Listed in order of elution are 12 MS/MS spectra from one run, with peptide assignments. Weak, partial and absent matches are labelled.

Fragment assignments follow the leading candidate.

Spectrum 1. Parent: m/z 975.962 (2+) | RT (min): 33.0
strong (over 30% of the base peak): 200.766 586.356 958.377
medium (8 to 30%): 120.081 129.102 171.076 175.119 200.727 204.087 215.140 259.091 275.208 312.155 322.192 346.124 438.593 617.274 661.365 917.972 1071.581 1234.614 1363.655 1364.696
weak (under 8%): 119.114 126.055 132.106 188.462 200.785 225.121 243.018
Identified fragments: y1-18 at 129.102, a2 at 215.140, b2-18 at 225.121, y2 at 275.208, b3-18 at 312.155, int(SEE) at 346.124, y5 at 586.356, y9 at 1071.581, y10 at 1234.614, y11 at 1363.655
Sequence: ELSEEEYNEELPDVKK (0.90)
Bond coverage: 5 of 15

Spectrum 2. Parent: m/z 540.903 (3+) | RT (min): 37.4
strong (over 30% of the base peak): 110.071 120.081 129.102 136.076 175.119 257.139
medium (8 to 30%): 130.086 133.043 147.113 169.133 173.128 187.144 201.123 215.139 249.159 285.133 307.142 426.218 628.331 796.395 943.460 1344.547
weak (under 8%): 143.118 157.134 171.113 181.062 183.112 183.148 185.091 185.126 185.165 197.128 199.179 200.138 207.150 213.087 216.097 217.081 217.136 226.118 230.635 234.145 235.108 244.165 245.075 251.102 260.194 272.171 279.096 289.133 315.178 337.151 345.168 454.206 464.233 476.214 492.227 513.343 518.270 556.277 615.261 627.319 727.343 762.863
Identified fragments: imm. F at 120.081, imm. Y at 136.076, y1 at 175.119, y3(2+) at 230.635, a2 at 249.159, y5(2+) at 345.168, y7(2+) at 476.214, y9(2+) at 615.261, y10 at 1344.547
Sequence: YLDYDFDNDERR (0.60) / another sequence or form (0.40)

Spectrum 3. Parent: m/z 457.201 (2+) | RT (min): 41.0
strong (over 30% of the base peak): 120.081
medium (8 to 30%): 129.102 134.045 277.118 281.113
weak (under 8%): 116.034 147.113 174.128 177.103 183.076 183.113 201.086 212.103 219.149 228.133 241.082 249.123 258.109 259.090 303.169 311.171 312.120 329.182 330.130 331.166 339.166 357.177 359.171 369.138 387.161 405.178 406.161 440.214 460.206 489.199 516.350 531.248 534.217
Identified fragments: y1-18 at 116.034, imm. F at 120.081, y1 at 134.045, int(EA-18) at 183.076, int(EA) at 201.086, int(AGV) at 228.133, int(EE-18) at 241.082, a2 at 249.123, int(EAG) at 258.109, int(EE) at 259.090, b2 at 277.118, y2 at 281.113, int(EEA-18) at 312.120, int(EEA) at 330.130, int(EAGV) at 357.177, b3 at 406.161, b5 at 534.217
Sequence: FEEAGVFD (0.70) / another sequence or form (0.30)

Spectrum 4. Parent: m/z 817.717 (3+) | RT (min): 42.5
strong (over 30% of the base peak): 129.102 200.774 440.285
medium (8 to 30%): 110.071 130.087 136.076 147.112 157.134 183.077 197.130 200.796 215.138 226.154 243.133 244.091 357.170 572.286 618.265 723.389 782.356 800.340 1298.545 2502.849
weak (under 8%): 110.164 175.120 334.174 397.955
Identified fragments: nothing assigned
Sequence: unknown

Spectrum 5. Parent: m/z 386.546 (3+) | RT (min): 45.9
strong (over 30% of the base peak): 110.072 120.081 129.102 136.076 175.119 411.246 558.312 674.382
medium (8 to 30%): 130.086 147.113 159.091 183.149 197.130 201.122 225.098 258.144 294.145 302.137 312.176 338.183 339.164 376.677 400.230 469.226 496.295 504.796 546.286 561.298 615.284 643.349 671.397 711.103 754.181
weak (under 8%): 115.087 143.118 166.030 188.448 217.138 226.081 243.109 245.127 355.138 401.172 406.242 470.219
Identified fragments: imm. H at 110.072, imm. F at 120.081, y1 at 175.119, b2-18 at 225.098, b2-17 at 226.081, b2 at 243.109, y2 at 312.176, b3-18 at 338.183, b3-17 at 339.164, y3 at 411.246, b4-18 at 469.226, y4 at 558.312, y5 at 671.397
Sequence: QNLMIFVHR (0.98)
Bond coverage: 6 of 8

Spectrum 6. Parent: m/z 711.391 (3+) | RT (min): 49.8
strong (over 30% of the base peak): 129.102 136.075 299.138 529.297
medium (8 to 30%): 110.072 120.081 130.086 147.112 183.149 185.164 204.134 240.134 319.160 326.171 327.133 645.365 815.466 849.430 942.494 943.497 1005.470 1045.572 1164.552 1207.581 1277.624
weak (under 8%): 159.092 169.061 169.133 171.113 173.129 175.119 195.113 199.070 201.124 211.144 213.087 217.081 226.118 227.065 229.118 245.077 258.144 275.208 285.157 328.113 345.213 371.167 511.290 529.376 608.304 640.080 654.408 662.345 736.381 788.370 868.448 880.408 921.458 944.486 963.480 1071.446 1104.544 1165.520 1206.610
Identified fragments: nothing assigned
Sequence: unknown

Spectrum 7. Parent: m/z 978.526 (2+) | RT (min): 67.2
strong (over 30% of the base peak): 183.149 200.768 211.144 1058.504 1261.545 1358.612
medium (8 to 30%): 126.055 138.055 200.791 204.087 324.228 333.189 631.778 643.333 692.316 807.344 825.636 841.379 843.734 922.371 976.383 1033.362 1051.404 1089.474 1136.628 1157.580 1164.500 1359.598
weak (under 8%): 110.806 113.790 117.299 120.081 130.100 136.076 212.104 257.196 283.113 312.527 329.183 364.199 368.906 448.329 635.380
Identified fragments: imm. F at 120.081, b3 at 329.183, b6-17 at 635.380, y11 at 1058.504, y12 at 1157.580
Sequence: QISPIIFVPGDGGSQIEAK (0.50) / another sequence or form (0.50)

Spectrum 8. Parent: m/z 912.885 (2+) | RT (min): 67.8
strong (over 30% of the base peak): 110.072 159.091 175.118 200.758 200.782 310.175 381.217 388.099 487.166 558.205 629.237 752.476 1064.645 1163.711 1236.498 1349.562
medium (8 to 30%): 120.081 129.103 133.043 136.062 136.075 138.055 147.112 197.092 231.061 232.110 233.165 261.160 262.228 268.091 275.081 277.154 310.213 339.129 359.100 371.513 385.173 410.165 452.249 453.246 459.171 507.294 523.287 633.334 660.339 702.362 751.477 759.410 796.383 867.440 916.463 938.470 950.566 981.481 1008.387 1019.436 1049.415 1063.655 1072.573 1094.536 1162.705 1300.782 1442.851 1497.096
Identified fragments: imm. C(cam) at 133.043, y1 at 175.118, b3-18 at 359.100, y8 at 1008.387, y10 at 1236.498, y11 at 1349.562
Sequence: DTC(+57.02)VLEVDDIEDMDR (0.40) / another sequence or form (0.60)

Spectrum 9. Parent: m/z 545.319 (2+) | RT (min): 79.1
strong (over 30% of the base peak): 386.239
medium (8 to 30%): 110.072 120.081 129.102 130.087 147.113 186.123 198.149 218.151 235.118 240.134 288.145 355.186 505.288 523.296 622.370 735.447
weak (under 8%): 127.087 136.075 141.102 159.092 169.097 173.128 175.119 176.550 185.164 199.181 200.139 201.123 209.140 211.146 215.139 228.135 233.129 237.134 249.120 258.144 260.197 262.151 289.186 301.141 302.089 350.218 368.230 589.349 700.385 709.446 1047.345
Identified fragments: imm. F at 120.081, y1-18 at 129.102, y1-17 at 130.087, y1 at 147.113, a2 at 173.128, y2-18 at 200.139, b2 at 201.123, y2 at 218.151, b3-18 at 240.134, b3 at 258.144, y7(2+) at 368.230, y7 at 735.447
Sequence: SLGPVAIFSAK (0.65) / another sequence or form (0.35)

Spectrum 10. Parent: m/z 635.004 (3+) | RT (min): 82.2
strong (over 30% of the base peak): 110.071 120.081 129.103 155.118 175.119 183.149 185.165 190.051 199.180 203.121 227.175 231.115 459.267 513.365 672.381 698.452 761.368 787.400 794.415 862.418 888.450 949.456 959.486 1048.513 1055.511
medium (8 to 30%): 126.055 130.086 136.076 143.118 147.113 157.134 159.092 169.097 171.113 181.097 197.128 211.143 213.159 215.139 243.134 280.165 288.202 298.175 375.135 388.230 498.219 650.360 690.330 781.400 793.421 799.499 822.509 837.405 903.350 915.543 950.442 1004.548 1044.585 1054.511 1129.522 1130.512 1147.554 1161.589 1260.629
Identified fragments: imm. H at 110.071, imm. Y at 136.076, y1 at 175.119, a2 at 199.180, b2 at 227.175, y5 at 690.330, y6 at 761.368, y7 at 862.418, y8 at 949.456, y9 at 1048.513, y10 at 1161.589
Sequence: IIESIDAIVSTAYSHQR (0.98)
Bond coverage: 8 of 16

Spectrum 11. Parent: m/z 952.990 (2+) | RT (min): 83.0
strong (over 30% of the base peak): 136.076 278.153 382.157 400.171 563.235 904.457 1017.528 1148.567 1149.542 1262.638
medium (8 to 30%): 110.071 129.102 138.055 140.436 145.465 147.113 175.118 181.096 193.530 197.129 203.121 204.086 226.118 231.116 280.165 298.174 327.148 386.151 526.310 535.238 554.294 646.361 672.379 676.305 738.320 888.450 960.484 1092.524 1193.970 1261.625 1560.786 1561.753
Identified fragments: nothing assigned
Sequence: none found

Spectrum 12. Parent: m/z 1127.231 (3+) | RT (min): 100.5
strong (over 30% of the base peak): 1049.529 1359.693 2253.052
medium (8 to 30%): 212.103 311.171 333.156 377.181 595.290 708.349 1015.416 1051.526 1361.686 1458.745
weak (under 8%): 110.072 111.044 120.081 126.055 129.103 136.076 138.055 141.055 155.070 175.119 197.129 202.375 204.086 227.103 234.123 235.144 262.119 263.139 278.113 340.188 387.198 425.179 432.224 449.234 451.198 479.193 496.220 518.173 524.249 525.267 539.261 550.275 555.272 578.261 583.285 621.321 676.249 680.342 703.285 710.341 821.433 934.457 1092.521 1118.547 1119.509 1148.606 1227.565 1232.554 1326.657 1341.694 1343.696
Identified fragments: nothing assigned
Sequence: none found

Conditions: Taxonomy: Apis mellifera. Digestion: trypsin. What were the spectra measured on? Q Exactive.